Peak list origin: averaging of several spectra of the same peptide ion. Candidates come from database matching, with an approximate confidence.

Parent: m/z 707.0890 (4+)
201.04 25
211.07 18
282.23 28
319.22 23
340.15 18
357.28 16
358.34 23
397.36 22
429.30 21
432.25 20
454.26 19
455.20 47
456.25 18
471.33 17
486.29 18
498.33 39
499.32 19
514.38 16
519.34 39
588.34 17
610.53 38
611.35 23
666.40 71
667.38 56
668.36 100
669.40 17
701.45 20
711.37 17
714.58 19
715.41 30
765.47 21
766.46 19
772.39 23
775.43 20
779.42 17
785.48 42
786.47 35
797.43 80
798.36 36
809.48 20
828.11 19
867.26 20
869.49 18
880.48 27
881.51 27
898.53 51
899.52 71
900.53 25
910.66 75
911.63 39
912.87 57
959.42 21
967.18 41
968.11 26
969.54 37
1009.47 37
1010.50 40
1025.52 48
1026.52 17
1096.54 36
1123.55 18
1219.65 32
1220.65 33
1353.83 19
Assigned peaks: y5 at 611.35, y6 +G at 668.36, y7 +E at 797.43, y8 +I at 910.66, y9 +D at 1025.52, y10 +A at 1096.54, y16++ at 869.49, y18++ +AE at 969.54, b7 at 775.43, b9 +LA at 959.42, y7-H2O at 779.42, y13-H2O++ at 711.37, y6 isotope at 669.40, y7 isotope at 798.36, y8 isotope at 911.63, y9 isotope at 1026.52
Hits: {"GVC[+57.0215]TLEDLAEQGIDDLADIEGL[+6.0201]TDEK": "fairly high"}
Modifications: carbamidomethylation on C3 and a heavy SILAC label on L22
Calculated monoisotopic mass: 2824.3267 Da
Bonds covered: 10 of 25
From protein: Transcription termination/antitermination protein NusA (nusA, P0AFF6)
Taxon: Escherichia coli
Stretches of unproven order: G1-D7, Q11-L16, L22-K26

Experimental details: Taxonomy: Escherichia coli. Fragmented using HCD. Low-resolution MS/MS; allow 0.5 m/z on fragment masses.